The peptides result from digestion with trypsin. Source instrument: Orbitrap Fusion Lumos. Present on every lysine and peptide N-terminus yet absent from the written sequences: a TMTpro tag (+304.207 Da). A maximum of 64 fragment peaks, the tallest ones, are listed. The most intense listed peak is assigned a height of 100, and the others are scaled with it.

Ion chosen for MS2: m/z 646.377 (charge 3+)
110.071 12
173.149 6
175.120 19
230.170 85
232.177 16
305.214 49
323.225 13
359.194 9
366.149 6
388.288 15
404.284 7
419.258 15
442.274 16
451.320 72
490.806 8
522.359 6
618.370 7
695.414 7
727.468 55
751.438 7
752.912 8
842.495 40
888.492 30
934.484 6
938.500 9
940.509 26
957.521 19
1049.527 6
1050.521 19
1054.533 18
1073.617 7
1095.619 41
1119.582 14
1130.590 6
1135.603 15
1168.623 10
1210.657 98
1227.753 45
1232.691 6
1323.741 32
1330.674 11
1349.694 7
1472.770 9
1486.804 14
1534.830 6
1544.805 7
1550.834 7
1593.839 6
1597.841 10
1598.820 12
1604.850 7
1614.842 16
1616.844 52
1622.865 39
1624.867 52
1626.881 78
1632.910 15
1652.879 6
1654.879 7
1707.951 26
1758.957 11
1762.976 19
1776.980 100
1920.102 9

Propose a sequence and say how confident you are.
NEKDDLYK
Probability: 99%

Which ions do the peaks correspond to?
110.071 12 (?)
173.149 6 (?)
175.120 19 (?)
230.170 85 (?)
232.177 16 (?)
305.214 49 (intact tag)
323.225 13 (?)
359.194 9 (?)
366.149 6 (?)
388.288 15 (?)
404.284 7 (?)
419.258 15 (b1)
442.274 16 (?)
451.320 72 (y1)
490.806 8 (b3 2+)
522.359 6 (?)
618.370 7 (?)
695.414 7 (y6 2+)
727.468 55 (y3)
751.438 7 (?)
752.912 8 (?)
842.495 40 (y4)
888.492 30 (?)
934.484 6 (?)
938.500 9 (?)
940.509 26 (?)
957.521 19 (y5)
1049.527 6 (?)
1050.521 19 (?)
1054.533 18 (?)
1073.617 7 (?)
1095.619 41 (?)
1119.582 14 (?)
1130.590 6 (?)
1135.603 15 (?)
1168.623 10 (?)
1210.657 98 (b5)
1227.753 45 (?)
1232.691 6 (?)
1323.741 32 (b6)
1330.674 11 (?)
1349.694 7 (?)
1472.770 9 (?)
1486.804 14 (b7)
1534.830 6 (?)
1544.805 7 (?)
1550.834 7 (?)
1593.839 6 (?)
1597.841 10 (?)
1598.820 12 (?)
1604.850 7 (?)
1614.842 16 (?)
1616.844 52 (?)
1622.865 39 (?)
1624.867 52 (?)
1626.881 78 (?)
1632.910 15 (?)
1652.879 6 (?)
1654.879 7 (?)
1707.951 26 (?)
1758.957 11 (?)
1762.976 19 (?)
1776.980 100 (?)
1920.102 9 (?)